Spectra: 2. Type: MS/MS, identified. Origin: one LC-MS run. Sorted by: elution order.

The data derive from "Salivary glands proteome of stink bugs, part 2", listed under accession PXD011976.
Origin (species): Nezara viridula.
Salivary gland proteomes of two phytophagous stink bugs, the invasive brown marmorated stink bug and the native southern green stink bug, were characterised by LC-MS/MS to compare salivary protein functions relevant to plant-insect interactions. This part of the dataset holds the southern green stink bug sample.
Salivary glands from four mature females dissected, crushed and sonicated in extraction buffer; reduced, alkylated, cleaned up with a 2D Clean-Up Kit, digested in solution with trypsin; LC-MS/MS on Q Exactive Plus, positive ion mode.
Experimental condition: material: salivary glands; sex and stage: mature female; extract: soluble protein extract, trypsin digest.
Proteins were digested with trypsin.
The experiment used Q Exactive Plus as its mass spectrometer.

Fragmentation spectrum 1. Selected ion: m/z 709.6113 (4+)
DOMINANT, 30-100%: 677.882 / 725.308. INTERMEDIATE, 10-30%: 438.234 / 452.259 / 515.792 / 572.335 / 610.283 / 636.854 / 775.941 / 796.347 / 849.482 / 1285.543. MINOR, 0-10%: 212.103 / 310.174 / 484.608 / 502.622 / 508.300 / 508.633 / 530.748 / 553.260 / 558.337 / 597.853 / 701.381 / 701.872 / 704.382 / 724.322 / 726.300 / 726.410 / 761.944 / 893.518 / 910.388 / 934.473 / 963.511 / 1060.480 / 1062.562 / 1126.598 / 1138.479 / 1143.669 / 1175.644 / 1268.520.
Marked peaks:
m/z 310.174: y2
m/z 438.234: y4
m/z 553.260: y5
m/z 610.283: y6
m/z 724.322: y7
m/z 893.518: b9
m/z 515.792: b10^2
m/z 1143.669: b11
m/z 572.335: b11^2
m/z 677.882: b13^2
m/z 452.259: b13^3
m/z 726.410: b14^2
m/z 484.608: b14^3
m/z 775.941: b15^2
m/z 849.482: b16^2
m/z 963.511: b19^2
m/z 704.382: b21^3
m/z 212.103: int. PN
Best match: KGGIITVSHHLPNPVFGGNNANGN(+0.98)GAYK selected as M+1
ID confidence: fairly confident
Runners-up: none
Mods: deamidation on N24; Theoretical neutral mass: 2833.4260 Da; Intensity explained: 58%; Species: Nezara viridula

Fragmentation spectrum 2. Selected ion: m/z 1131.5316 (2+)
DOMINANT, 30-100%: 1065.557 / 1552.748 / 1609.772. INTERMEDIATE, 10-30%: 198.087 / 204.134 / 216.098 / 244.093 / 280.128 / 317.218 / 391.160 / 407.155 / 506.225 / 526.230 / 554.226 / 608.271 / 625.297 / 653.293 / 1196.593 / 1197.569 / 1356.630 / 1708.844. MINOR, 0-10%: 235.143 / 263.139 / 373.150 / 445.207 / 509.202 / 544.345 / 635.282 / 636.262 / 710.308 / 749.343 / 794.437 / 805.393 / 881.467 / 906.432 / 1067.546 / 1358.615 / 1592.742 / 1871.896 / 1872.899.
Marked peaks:
m/z 204.134: y2
m/z 317.218: y3
m/z 544.345: y5
m/z 794.437: y7
m/z 881.467: y8
m/z 1065.557: y10
m/z 1196.593: y11
m/z 1356.630: y12
m/z 1552.748: y14
m/z 1609.772: y15
m/z 805.393: y15^2
m/z 1708.844: y16
m/z 1871.896: y17
m/z 391.160: b3
m/z 554.226: b4
m/z 653.293: b5
m/z 710.308: b6
m/z 906.432: b8
m/z 1592.742: y15-NH3
m/z 373.150: b3-H2O
m/z 635.282: b5-H2O
m/z 636.262: b5-NH3
m/z 526.230: a4
m/z 625.297: a5
m/z 216.098: int. N(+0.98)Q-CO
m/z 235.143: int. YV-CO
m/z 244.093: int. N(+0.98)Q
m/z 263.139: int. YV
m/z 407.155: int. N(+0.98)QY
m/z 506.225: int. N(+0.98)QYV
m/z 1872.899: y17 M+1
Best match: FN(+0.98)QYVGPVC(+57.02)MPSSSYNLLGK
ID confidence: confident
Runners-up: none
Mods: deamidation on N2 and carbamidomethylation on C9; Theoretical neutral mass: 2261.0497 Da; Intensity explained: 87%; Species: Nezara viridula